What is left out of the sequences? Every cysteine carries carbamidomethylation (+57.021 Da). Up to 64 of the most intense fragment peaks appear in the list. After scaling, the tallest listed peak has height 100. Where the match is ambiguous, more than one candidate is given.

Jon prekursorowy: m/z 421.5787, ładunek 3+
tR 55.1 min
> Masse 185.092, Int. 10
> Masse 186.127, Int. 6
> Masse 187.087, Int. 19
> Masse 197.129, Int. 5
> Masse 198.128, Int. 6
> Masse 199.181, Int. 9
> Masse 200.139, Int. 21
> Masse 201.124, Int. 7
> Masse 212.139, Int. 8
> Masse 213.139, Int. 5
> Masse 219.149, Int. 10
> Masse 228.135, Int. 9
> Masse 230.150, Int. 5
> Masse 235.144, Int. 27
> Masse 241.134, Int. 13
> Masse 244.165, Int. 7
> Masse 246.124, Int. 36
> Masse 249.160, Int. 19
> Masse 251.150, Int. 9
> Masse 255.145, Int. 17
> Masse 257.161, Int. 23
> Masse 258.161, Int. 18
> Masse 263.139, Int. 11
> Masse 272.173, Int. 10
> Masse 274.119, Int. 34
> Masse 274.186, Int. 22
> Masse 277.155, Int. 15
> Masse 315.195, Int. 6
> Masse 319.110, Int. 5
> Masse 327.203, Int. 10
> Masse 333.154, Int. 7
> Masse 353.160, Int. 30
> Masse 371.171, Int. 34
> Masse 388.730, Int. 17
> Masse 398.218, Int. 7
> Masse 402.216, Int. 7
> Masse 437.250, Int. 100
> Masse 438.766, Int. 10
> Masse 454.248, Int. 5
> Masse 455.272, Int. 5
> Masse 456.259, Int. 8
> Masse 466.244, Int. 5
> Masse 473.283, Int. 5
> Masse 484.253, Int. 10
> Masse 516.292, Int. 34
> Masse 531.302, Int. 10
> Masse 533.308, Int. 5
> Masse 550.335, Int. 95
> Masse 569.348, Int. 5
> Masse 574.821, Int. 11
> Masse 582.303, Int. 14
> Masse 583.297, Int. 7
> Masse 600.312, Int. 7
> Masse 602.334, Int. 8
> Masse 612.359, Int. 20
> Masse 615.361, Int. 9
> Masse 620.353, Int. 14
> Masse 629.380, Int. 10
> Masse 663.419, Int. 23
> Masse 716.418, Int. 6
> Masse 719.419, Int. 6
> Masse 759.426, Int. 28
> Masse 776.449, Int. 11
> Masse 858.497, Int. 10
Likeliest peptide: KTPSWLIYVR
Confidence in the match: near certain
Intensity explained: 39%
Residues the ladder does not order: K1-T2, S4-W5, V9-R10
Peak labels:
* 212.139 = b2-H2O
* 230.150 = b2
* 257.161 = y2-NH3
* 274.186 = y2
* 327.203 = b3
* 353.160 = int. PSW-H2O
* 371.171 = int. PSW
* 437.250 = y3
* 484.253 = int. PSWL
* 533.308 = y4-NH3
* 550.335 = y4
* 582.303 = b5-H2O
* 600.312 = b5
* 663.419 = y5

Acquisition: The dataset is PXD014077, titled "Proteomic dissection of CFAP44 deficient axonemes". The biological material was derived from Leishmania mexicana MHOM/GT/2001/U1103. Sample details: strain: MHOM/GT/2001/U1103 Cas9 T7; material: flagellar skeletons (axonemes) of promastigotes; genotype: parental (Cas9 T7); extract: detergent- and salt-insoluble flagellar skeleton fraction. Digestion: trypsin. Spectra from Q Exactive, fragmentation method HCD.